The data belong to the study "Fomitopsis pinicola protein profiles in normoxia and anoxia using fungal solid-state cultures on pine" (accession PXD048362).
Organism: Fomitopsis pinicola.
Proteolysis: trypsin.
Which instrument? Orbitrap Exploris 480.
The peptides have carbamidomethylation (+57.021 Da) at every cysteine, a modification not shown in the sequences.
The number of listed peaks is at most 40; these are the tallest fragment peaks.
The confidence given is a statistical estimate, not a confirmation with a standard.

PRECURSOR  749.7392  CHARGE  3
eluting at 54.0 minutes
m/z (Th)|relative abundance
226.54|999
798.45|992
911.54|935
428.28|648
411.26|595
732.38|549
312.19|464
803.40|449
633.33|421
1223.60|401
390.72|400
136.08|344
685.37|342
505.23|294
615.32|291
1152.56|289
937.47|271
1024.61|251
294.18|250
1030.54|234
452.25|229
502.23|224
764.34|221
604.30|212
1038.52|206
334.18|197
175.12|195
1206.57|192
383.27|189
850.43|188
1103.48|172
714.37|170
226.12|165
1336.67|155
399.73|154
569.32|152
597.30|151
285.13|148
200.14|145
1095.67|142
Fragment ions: y7 850.43; y8 937.47; y9 1038.52; y10 1152.56; y11 1223.60; y12 1336.67; b6 685.37; b7 798.45; b7++ 399.73; b8 911.54; b9 1024.61; b10 1095.67; y11-NH3 1206.57; b6-H2O++ 334.18; b7-H2O++ 390.72
Peptide: RLENATILIANTSMDTDKIK
Confidence: 0.90
Mods: none; Formula: C95H167N27O33S; Theoretical neutral mass: 2246.1940 Da; Error: +0.8 ppm; Intensity explained: 39%; Residues the ladder does not order: R1-T6, M14-K20